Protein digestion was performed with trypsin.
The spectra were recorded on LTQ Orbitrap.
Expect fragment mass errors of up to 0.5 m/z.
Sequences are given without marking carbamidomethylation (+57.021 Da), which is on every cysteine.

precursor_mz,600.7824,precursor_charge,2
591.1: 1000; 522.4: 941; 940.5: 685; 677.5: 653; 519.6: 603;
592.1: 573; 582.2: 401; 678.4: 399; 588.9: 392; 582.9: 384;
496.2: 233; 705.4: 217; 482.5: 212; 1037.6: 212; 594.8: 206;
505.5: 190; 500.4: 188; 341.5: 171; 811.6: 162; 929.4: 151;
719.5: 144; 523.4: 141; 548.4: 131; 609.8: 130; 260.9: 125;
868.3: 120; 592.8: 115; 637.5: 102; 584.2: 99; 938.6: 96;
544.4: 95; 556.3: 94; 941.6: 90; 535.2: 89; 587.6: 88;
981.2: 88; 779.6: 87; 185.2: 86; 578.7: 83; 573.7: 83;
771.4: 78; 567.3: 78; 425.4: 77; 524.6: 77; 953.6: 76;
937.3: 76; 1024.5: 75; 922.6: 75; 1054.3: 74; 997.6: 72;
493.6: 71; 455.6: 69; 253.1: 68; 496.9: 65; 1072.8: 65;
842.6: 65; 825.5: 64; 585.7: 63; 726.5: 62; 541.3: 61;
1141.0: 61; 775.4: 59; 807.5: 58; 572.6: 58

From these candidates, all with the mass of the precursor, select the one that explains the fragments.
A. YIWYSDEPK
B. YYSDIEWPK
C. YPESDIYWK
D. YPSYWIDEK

C, peptide YPESDIYWK. In terms of matched b and y ions, the counts are 3 for A, 4 for B, 11 for C and 5 for D.

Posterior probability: 0.99
What each peak is: {"496.2": "y3", "811.6": "y6", "940.5": "y7", "1037.6": "y8", "519.6": "y8^2", "260.9": "b2", "705.4": "b6", "868.3": "b7", "1054.3": "b8", "922.6": "y7-H2O", "941.6": "y7 13C"}